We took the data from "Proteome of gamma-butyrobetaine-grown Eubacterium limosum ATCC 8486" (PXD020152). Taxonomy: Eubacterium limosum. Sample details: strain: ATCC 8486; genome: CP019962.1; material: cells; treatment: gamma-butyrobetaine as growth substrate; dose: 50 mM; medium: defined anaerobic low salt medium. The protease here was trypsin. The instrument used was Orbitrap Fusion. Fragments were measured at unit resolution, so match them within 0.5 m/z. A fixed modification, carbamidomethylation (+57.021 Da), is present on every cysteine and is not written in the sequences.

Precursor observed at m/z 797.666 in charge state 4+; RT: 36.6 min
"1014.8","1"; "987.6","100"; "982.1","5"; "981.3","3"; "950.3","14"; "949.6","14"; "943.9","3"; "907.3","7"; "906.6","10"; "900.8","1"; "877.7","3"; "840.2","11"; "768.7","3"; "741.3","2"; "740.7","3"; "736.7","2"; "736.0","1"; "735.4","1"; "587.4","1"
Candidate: DILESLITVEPLRKDEETEENFNINVK (good, 90%)
Theoretical neutral mass: 3186.6296 Da | Bond coverage: 7 of 26 | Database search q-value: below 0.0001 | Protein match: Helix-turn-helix transcriptional regulator (B2M23_18825, A0AAC9QXM9) | Position in protein: 118-144 | Organism: Eubacterium limosum
Explained peaks: 987.6 is y_25 3+, 949.6 is y_24 3+, 840.2 is y_21 3+, 906.6 is y_23 3+, 982.1 is b_17-H2O 2+, 877.7 is y_22 3+, 740.7 is b_13 2+, 768.7 is y_19 3+